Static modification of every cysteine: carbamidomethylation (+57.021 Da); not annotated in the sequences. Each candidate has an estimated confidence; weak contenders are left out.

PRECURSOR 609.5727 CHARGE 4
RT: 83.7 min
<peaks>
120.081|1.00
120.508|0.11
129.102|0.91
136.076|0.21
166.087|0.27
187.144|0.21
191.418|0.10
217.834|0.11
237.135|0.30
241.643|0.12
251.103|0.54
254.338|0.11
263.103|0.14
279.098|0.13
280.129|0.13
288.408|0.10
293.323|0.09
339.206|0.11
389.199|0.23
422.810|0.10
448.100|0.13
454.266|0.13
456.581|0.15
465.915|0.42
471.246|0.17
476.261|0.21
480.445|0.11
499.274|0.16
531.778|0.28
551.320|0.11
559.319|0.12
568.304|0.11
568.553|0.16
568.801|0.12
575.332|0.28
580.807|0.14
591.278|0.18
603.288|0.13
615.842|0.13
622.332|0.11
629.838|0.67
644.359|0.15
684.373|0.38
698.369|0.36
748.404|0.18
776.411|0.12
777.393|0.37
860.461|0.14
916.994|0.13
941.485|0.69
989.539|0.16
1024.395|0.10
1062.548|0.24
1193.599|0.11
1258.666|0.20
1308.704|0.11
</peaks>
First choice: DYKTTPKIDPVHVPQIHVSNF - 0.90
Mods: none
Chemical formula: C112H171N29O32
Error: -1.1 ppm
Taxon: Trichoplusia ni
Observed mass: 2434.262 Da
Stretches of unproven order: D1-Y2, K3-D9, P10-V11, P14-Q15, H17-S19
Fragment ions:
- y1+, 166.087
- y2+, 280.129
- y5+, 603.288
- y8+, 941.485
- y8++, 471.246
- b2+, 279.098
- b9+, 1062.548
- b9++, 531.778
- b11+, 1258.666
- b11++, 629.838
- b12++, 698.369
- b12+++, 465.915
- b15++, 860.461
- b16++, 916.994
- y2-NH3+, 263.103
- b5-H2O+, 591.278
- a2+, 251.103
- VH internal, 237.135
- PQI internal, 339.206
- PKID internal, 454.266
- PQIH internal, 476.261
- PKIDP internal, 551.320
- PQIHV internal, 575.332
- F immonium, 120.081
- Y immonium, 136.076

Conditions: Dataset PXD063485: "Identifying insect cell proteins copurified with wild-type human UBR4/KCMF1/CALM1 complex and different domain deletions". Species: Trichoplusia ni. Digestion protease: Asp-N. Run on Orbitrap Exploris 480, fragmented with HCD.